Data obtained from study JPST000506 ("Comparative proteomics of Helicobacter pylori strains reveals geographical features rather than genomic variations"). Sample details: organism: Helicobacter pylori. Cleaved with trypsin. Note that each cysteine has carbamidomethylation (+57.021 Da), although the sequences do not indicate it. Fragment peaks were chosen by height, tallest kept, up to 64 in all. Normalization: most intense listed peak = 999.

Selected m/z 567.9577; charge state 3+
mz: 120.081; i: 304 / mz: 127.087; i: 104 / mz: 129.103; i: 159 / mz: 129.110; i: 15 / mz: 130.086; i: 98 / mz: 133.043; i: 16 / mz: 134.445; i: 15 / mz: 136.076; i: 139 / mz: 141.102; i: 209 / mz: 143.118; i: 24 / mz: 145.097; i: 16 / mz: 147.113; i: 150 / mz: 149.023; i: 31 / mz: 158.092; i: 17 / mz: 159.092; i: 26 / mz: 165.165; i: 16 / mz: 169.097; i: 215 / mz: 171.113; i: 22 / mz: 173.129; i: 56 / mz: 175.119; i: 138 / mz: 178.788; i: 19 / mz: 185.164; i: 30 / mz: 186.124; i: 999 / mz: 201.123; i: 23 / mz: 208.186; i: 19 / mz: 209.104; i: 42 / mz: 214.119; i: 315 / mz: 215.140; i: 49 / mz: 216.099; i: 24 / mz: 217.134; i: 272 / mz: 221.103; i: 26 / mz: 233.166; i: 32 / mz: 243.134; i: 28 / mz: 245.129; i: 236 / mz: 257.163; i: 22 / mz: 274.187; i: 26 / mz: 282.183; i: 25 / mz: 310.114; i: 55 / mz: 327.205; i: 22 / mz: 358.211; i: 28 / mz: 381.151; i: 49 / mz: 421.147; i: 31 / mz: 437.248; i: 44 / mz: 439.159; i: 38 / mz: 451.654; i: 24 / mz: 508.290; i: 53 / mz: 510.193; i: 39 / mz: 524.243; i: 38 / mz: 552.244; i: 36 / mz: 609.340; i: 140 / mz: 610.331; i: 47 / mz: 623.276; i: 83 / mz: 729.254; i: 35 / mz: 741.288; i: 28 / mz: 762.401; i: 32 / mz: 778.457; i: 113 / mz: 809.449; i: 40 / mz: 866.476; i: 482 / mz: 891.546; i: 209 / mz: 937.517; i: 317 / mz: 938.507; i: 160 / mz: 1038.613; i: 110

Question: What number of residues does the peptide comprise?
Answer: 16 amino acid residues.

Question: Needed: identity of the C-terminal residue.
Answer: R, arginine.

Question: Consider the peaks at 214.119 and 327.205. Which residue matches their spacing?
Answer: A residue mass of 113.084, that of leucine or isoleucine (L/I), matches the observed gap of 113.086.

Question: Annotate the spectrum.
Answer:
175.119  y1 +R
274.187  y2 +V
437.248  y3 +Y
508.290  y4 +A
609.340  y5 +T
809.449  y7 +SL
866.476  y8 +G
937.517  y9 +A
214.119  b2 +NV
327.205  b3 +I
158.092  y1-NH3
257.163  y2-NH3
186.124  a2
173.129  internal-SL-CO
201.123  internal-SL
209.104  internal-HA
215.140  internal-LT
216.099  internal-AGS
243.134  internal-IE
310.114  internal-GDH
381.151  internal-GDHA
439.159  internal-EGDH
136.076  Imm-Y

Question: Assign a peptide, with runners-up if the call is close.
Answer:
1) NVIEGDHAGSLTAYVR, probability 0.99

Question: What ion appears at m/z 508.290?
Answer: m/z 508.290 is due to y4, that is, the last 4 residues (AYVR), charge 1+.

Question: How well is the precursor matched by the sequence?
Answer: Calculated m/z: 567.9567; error: +1.8 ppm.

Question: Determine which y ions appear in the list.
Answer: y1, y2, y3, y4, y5, y7, y8 and y9.